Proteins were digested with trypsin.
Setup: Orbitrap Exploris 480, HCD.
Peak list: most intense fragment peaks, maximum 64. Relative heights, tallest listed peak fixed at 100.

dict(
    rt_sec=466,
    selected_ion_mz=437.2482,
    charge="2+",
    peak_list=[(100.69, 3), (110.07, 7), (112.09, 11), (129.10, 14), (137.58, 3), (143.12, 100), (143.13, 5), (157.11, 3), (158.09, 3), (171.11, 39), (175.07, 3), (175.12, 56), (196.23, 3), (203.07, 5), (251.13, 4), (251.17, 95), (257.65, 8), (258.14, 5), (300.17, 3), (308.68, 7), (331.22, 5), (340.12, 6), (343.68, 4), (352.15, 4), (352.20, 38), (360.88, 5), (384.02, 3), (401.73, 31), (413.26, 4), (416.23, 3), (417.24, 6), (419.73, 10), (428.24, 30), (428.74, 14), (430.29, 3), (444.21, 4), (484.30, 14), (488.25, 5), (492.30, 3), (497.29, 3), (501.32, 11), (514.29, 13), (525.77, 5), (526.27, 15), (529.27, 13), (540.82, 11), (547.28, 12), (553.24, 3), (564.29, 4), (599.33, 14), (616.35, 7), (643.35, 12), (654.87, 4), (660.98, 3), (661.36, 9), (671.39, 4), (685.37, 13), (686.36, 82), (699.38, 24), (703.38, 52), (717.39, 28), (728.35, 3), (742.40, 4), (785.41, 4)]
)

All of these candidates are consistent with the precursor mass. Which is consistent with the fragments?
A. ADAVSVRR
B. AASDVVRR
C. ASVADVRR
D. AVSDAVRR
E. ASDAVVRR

Option D, AVSDAVRR. b and y ion matches: 6 for A, 6 for B, 9 for C, 14 for D and 6 for E.

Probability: 99%
Annotated peaks:
mz,ion
112.09,R-17 immonium
143.12,a2
157.11,y1-18
158.09,y1-17
171.11,b2
175.12,y1
203.07,int. SD
251.17,y4(2+)
258.14,b3
300.17,y5-17(2+)
308.68,y5(2+)
331.22,y2
343.68,y6-17(2+)
352.20,y6(2+)
401.73,y7(2+)
413.26,y3-17
428.24,precursor-18(2+)
428.74,precursor-17(2+)
430.29,y3
444.21,b5
484.30,y4-17
501.32,y4
599.33,y5-17
616.35,y5
671.39,a7
685.37,y6-18
686.36,y6-17
699.38,b7
703.38,y6